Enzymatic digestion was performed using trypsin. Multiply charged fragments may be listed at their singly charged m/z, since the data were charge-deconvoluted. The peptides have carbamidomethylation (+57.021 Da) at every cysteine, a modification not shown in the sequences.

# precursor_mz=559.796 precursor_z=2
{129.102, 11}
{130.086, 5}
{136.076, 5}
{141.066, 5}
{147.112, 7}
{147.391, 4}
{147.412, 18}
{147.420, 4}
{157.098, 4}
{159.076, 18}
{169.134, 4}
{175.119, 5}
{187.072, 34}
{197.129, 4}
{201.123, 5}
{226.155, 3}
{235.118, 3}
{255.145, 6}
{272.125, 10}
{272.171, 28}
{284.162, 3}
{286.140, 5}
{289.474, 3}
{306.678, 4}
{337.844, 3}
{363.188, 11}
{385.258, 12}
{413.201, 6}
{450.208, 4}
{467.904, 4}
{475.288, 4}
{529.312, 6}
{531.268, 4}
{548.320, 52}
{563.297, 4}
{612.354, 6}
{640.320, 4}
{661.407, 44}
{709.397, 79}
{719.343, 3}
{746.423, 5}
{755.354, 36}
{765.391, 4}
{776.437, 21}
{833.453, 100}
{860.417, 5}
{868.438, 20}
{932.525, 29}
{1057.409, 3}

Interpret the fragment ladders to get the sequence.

The 2+ precursor at m/z 559.796 corresponds to a neutral mass of 1117.577 Da.

We read the y series from the C-terminus, starting from water plus a proton (19.018):
y1 175.119: +156.101 = R
y2 272.171: +97.052 = P
y3 385.258: +113.087 = L/I
y4 548.320: +163.062 = Y
y5 661.407: +113.087 = L/I
y6 776.437: +115.030 = D
y7 833.453: +57.016 = G
y8 932.525: +99.072 = V
Interval from the last y ion to the full peptide (MH+): 186.06 = a gap that may be W, or A + D, or E + G (this step gives no order)

For the b series, read from the N-terminus and start from a proton (1.007):
b(n) 187.072: +186.065 = a gap that may be W, or A + D, or E + G (this step gives no order)
b(n) 286.140: +99.068 = V

Partial sequence: [186.065 Da]VGDLYLPR. I and L are not distinguished.

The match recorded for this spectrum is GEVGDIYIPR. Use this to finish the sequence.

GE accounts for the 186.065 gap (calc. 186.064).
Calculated mass 1117.577 Da; observed 1117.577 Da.

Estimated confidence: almost certain, 99%
Fragment ions:
| m/z | ion |
|---|---|
| 129.10 | int VG-CO |
| 136.08 | Y immonium |
| 157.10 | int VG |
| 159.08 | a2 |
| 175.12 | y1 |
| 187.07 | b2 |
| 255.15 | y2-NH3 |
| 272.13 | int VGD |
| 272.17 | y2 |
| 286.14 | b3 |
| 385.26 | y3 |
| 548.32 | y4 |
| 661.41 | y5 |
| 776.44 | y6 |
| 833.45 | y7 |
| 932.53 | y8 |